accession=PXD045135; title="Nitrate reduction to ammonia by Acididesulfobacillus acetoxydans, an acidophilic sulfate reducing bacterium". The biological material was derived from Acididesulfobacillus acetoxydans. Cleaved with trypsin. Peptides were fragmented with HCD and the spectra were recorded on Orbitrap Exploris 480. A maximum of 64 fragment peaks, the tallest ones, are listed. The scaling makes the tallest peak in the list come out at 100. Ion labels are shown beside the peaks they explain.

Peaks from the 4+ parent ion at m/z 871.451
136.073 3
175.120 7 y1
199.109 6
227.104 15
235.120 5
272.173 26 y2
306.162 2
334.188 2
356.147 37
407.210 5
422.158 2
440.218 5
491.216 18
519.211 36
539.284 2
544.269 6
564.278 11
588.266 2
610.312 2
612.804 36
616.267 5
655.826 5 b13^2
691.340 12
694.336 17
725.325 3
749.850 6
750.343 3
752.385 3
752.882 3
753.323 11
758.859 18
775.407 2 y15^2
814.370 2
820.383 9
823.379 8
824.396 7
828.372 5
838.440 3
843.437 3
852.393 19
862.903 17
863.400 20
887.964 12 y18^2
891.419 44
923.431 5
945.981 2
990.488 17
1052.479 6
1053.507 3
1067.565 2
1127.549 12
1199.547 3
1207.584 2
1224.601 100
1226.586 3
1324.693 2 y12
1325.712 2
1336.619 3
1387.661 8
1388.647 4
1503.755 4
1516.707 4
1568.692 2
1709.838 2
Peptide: GATEADRAVPVNEVALDPGAGPAPQADLDAKVDPR
Posterior probability: 0.60
Neutral mass: 3481.775 Da